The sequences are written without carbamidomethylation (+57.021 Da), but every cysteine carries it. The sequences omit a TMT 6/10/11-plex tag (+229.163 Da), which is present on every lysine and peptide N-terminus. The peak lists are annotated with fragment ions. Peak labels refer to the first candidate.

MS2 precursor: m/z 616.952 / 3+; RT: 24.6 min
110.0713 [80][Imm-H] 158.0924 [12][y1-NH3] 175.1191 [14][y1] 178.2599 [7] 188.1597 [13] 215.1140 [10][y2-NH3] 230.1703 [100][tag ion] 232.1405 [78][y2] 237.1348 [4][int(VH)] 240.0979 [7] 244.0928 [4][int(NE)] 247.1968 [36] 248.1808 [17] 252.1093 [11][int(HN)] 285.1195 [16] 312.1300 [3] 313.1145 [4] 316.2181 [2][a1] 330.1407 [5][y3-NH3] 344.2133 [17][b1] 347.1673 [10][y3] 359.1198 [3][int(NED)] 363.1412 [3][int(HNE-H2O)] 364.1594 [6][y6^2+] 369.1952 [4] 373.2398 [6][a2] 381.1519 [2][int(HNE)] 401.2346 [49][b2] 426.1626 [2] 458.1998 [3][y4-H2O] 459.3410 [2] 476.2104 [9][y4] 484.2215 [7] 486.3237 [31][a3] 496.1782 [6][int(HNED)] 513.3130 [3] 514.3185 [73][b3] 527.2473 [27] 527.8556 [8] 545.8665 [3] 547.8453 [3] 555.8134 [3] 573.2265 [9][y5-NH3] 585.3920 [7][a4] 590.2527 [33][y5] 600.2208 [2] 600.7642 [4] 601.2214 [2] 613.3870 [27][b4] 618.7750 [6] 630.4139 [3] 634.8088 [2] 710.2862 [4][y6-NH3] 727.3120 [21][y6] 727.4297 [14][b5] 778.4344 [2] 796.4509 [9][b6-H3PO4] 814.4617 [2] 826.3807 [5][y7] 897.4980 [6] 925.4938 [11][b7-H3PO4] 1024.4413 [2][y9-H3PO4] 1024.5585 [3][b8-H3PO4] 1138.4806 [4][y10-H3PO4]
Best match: NGLVNS(ph)EVHNEDGR
Confidence in the match: 99%
Matched intensity: 78%
Bonds covered: 12 of 13
Neutral mass: 1847.834 Da
Stretches of unproven order: S6-E7

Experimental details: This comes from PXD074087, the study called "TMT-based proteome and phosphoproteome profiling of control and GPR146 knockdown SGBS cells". Biological source: Homo sapiens. Recorded for this sample: strain: SGBS; material: preadipocyte cells; extract: TiO2-enriched phosphopeptides; multiplexed conditions: control and GPR146 knockdown, 3 replicates each. The proteins were cleaved with trypsin. Mass spectrometer: Orbitrap Fusion Lumos. Fragmentation method: HCD.